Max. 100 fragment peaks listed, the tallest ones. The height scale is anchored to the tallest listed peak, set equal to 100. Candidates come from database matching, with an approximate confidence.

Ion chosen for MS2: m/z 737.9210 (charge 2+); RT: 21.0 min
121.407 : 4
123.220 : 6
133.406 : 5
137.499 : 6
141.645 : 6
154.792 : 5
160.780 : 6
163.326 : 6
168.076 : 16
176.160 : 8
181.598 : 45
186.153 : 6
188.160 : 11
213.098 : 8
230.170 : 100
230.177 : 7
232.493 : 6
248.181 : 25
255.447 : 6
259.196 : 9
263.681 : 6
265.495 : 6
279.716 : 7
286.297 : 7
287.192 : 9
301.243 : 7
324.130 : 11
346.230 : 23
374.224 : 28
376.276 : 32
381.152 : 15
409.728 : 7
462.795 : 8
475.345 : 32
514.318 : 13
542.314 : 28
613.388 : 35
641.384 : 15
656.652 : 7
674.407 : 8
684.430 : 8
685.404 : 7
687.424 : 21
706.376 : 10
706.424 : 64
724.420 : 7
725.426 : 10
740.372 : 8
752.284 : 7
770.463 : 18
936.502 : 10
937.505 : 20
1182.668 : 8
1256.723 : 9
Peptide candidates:
* [+229.1629]-GSPAVM[+15.9949]PDVK[+229.1629], probability 99%
Chemical formula: C59[13C]8H113N13[15N]2O19S
Monoisotopic mass: 1473.8267 Da
Matched intensity: 47%
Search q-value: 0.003
Protein: Tudor domain-containing protein 7 (Tdrd7, Q9R1R4)
Residues: 348-357
Protein's organism: Rattus norvegicus
Precursor neutral mass: 1473.827 Da
Fragment ions: 230.170: intact tag, 259.196: a1, 287.192: b1, 346.230: a2, 374.224: b2, 376.276: y1, 475.345: y2, 514.318: a4, 542.314: b4, 613.388: a5, 641.384: b5, 687.424: y4, 724.420: b6-CH4SO, 770.463: y5-CH4SO, 936.502: b8-CH4SO

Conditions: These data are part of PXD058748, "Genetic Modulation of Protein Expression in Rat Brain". Species of origin: Rattus norvegicus. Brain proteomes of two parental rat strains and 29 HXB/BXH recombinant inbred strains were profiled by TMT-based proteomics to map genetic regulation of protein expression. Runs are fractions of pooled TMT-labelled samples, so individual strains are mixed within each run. Conditions of this sample: material: whole brain. The protease used was trypsin. The spectra come from Orbitrap Fusion, and fragmentation was by HCD.